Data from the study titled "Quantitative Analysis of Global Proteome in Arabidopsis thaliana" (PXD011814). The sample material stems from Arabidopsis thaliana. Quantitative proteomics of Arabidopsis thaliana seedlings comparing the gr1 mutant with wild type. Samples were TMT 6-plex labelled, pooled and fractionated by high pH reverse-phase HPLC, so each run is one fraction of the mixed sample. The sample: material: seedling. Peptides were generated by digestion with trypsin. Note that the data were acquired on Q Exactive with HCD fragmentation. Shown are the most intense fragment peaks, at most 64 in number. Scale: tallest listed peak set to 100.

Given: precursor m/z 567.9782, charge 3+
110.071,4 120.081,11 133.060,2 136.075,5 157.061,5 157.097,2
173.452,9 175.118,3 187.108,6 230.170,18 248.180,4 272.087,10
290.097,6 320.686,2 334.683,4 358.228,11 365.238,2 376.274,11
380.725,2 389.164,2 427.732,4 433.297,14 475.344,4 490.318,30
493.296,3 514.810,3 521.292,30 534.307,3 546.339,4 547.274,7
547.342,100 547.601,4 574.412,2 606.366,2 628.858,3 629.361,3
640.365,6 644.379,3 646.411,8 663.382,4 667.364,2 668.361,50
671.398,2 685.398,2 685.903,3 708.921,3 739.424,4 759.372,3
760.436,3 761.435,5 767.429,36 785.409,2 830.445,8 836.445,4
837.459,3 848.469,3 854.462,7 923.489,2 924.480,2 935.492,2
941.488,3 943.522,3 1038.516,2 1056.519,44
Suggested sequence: [TMT6plex]-QYFVSSDVGGGK[TMT6plex]
Confidence: very high
Elemental formula: C71[13C]8H122N16[15N]2O23
Monoisotopic mass: 1700.9139 Da
Error: -0.7 ppm
Matched intensity: 78%
Cleavages seen: 11 of 11
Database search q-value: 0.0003
Measured neutral mass: 1700.913 Da
Fragment assignments: 376.274 -> y1, 433.297 -> y2, 490.318 -> y3, 547.342 -> y4, 646.411 -> y5, 761.435 -> y6, 848.469 -> y7, 935.492 -> y8, 358.228 -> b1, 521.292 -> b2, 668.361 -> b3, 767.429 -> b4, 854.462 -> b5, 941.488 -> b6, 1056.519 -> b7, 836.445 -> b5-18, 923.489 -> b6-18, 1038.516 -> b7-18, 493.296 -> a2, 640.365 -> a3, 157.097 -> int. VG, 187.108 -> int. VS, 272.087 -> int. SSD-18, 290.097 -> int. SSD, 389.164 -> int. VSSD, 120.081 -> immonium F, 136.075 -> immonium Y, 230.170 -> intact tag